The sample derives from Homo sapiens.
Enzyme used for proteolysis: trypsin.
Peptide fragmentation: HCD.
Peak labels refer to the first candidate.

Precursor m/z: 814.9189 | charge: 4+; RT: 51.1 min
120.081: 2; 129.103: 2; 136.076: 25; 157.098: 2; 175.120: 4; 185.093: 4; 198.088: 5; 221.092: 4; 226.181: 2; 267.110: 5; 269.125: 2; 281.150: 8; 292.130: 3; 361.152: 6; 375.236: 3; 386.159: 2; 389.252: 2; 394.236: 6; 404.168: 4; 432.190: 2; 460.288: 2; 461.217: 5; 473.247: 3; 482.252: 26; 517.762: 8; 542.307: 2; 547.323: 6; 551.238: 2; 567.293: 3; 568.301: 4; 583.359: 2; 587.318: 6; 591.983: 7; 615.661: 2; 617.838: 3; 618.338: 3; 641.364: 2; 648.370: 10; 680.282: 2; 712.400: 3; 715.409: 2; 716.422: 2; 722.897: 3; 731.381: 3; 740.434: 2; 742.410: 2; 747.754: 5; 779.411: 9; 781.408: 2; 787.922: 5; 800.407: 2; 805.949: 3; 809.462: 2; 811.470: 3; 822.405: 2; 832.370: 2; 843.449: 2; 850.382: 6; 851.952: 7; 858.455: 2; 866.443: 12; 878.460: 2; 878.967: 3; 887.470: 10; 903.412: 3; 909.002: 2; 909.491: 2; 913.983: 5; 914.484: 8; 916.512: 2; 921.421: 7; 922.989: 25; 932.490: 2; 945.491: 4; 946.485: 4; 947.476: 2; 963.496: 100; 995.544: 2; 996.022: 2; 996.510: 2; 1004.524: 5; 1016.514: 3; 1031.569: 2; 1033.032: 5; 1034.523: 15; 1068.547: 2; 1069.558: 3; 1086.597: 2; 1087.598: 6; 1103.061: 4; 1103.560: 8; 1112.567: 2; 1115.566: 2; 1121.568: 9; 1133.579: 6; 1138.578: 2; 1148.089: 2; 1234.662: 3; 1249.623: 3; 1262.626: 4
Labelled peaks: y1+ +R = 175.120; y3+ +TL = 389.252; y4+ +A = 460.288; y5+ +S = 547.323; y6+ +T = 648.370; y7+ +M = 779.411; y8+ +S = 866.443; y9+ +P = 963.496; y9++ = 482.252; y11+ +SA = 1121.568; y13+ +GA = 1249.623; b2+ +EH = 267.110; b3+ +H = 404.168; b4+ +F = 551.238; b5+ +E = 680.282; b7+ +GI = 850.382; b8+ +A = 921.421; b8++ = 461.217; b9++ +L = 517.762; b10+ +V = 1133.579; b10++ = 567.293; b11+ +E = 1262.626; b13++ +KA = 731.381; b14++ +L = 787.922; b15++ +Q = 851.952; b15+++ = 568.301; b16++ +A = 887.470; b16+++ = 591.983; b17++ +A = 922.989; b17+++ = 615.661; b18++ +Y = 1004.524; b19++ +G = 1033.032; b20++ +A = 1068.547; y9-H2O+ = 945.491; y9-H2O++ = 473.247; y11-H2O+ = 1103.560; b3-H2O+ = 386.159; b7-H2O+ = 832.370; b8-H2O+ = 903.412; b10-H2O+ = 1115.566; b16-H2O++ = 878.460; b17-H2O++ = 913.983; b17-NH3++ = 914.484; b21-H2O++ = 1103.061; b22-H2O++ = 1138.578; int PS-CO = 157.098; int PS = 185.093; int YG = 221.092; int AYG = 292.130; immonium F = 120.081; immonium Y = 136.076; b16-H2O++ 13C = 878.967
Call: EHHFEGIALVEKALQAAYGASAPSMTSATLR
Certainty: confident
Modified residues: none
Elemental formula: C143H226N40O45S
Share of listed intensity explained: 73%
Bond coverage: 25 of 30
From protein: Aldo-keto reductase family 7 member A3 (AKR7A3, O95154)
Order not fixed by the main ion series: E1-H2, G6-I7, K12-A13, S21-A22, T29-L30